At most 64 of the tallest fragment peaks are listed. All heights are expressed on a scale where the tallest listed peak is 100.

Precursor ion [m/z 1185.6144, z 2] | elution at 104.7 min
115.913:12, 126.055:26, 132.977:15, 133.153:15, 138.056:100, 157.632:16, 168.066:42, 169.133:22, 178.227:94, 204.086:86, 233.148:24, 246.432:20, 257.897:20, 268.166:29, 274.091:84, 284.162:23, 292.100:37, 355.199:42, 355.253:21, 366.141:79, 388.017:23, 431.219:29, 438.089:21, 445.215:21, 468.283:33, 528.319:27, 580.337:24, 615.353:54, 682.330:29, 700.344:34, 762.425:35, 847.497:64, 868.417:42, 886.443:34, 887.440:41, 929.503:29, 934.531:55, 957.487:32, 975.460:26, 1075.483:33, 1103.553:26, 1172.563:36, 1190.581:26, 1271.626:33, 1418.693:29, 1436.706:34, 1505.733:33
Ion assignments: [(847.497, "y_8"), (934.531, "y_9"), (615.353, "int PVALFS"), (355.199, "int SPVA"), (1172.563, "b_12-H2O"), (886.443, "b_8-H2O"), (1436.706, "b_14"), (700.344, "b_6-H2O"), (1505.733, "b_15-H2O"), (1271.626, "b_13-H2O"), (268.166, "int PVA"), (1418.693, "b_14-H2O"), (431.219, "b_4"), (528.319, "int PVALF"), (1190.581, "b_12"), (975.460, "b_9"), (233.148, "y_2"), (580.337, "y_5"), (284.162, "b_3-H2O")]
Proposed peptide: TLSETWSVASGAVFSPVALFSTL, probability 90%
Precursor error: -0.5 ppm
Bond coverage: 7 of 22

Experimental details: The sample was digested using trypsin. Peptides were fragmented with HCD and the spectra were recorded on Orbitrap Fusion Lumos.